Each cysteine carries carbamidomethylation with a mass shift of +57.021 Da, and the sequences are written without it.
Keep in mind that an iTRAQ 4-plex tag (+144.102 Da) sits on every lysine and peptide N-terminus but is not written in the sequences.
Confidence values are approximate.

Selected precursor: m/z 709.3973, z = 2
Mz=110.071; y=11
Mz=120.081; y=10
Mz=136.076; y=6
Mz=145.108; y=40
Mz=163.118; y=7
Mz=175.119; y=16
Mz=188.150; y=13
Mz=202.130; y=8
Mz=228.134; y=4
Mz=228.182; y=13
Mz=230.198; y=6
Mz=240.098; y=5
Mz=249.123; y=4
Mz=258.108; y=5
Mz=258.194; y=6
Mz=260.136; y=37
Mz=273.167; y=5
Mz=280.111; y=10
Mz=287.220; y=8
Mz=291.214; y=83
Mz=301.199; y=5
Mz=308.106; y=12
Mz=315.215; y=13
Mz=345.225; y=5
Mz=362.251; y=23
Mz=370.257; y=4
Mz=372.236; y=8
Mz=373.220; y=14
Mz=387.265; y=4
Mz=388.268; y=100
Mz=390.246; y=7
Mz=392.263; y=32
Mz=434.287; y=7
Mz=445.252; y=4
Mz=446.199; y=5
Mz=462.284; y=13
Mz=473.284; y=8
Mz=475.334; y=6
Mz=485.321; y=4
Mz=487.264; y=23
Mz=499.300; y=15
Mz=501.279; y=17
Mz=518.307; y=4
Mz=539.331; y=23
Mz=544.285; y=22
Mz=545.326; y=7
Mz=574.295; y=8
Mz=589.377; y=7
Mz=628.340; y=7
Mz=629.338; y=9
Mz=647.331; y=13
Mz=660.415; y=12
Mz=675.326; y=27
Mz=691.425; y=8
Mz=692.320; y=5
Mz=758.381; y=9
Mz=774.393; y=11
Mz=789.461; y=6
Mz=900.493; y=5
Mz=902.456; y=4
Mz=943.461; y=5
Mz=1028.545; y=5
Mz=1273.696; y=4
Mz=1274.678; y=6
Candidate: DLQQEANLAK (confidence 99%)
Modifications: only the fixed ones; Formula: C55[13C]6H104N16[15N]2O20; Monoisotopic mass: 1416.7816 Da; Cleavages seen: 9 of 9; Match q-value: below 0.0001; From protein: RIB43A-like with coiled-coils protein 2 (Ribc2, Q9D4Q1); Species: Mus musculus; Order not shown by the fragments: none
Matched peaks: {"145.108": "cleaved tag", "260.136": "b1", "291.214": "y1", "345.225": "a2", "362.251": "y2", "373.220": "b2", "473.284": "a3", "475.334": "y3", "501.279": "b3", "589.377": "y4", "629.338": "b4", "660.415": "y5", "758.381": "b5", "789.461": "y6", "900.493": "y7-17", "943.461": "b7", "1028.545": "y8-17"}

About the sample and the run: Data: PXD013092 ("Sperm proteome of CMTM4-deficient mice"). Source organism: Mus musculus. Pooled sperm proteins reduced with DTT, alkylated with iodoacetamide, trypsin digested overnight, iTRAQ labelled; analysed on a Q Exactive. Sample details: material: sperm; itraq mix: Cmtm4 knockout and wild type. The peptides come from proteins digested with trypsin. The experiment used Q Exactive as its mass spectrometer.